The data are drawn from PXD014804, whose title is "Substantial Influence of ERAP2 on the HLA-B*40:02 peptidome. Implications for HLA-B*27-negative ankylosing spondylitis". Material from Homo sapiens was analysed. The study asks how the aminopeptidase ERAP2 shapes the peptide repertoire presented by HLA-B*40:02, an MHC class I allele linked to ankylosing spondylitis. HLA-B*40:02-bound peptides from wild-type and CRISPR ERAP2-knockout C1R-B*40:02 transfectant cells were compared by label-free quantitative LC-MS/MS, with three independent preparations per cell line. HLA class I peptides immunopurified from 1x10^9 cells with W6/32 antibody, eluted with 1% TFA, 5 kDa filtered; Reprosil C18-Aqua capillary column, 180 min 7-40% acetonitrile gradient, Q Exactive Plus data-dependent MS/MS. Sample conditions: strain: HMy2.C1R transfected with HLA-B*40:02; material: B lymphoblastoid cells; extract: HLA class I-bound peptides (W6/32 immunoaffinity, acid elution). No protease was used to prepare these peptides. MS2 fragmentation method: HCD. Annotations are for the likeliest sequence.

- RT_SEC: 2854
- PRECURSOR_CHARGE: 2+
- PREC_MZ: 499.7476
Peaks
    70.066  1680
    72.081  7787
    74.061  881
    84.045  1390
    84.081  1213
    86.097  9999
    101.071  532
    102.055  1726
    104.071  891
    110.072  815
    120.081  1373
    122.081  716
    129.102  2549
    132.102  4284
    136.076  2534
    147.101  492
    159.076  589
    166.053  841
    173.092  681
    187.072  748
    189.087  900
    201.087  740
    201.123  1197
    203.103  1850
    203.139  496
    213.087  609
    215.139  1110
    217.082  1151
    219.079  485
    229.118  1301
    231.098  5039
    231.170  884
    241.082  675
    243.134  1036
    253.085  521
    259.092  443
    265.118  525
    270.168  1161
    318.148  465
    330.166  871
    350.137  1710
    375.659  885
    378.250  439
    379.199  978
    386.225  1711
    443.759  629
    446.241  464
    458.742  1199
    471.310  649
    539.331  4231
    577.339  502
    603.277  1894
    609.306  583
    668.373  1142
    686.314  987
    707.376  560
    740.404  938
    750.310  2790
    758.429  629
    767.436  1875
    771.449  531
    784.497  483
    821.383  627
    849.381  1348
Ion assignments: 86.097 -> immonium L/I, 72.081 -> immonium V, 231.098 -> a(2), 132.102 -> y(1), 750.310 -> b(6)-H2O, 136.076 -> immonium Y, 603.277 -> b(5)-H2O, 102.055 -> a(1), 84.045 -> immonium E-H2O, 849.381 -> b(7)-H2O, 84.081 -> immonium K-NH3, 740.404 -> y(6), 375.659 -> b(6)-H2O++, 231.170 -> y(2), 241.082 -> b(2)-H2O, 577.339 -> y(5), 219.079 -> int. AM(ox), 318.148 -> int. AM(ox)V, 446.241 -> int. KAM(ox)V, 259.092 -> b(2)
Best candidate: EEYKAM(ox)VL - 0.99
Monoisotopic mass: 997.4790 Da | Precursor mass error: +1.6 ppm | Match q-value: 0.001 | Neutral mass: 997.481 Da | Order not fixed by the main ion series: K4-M6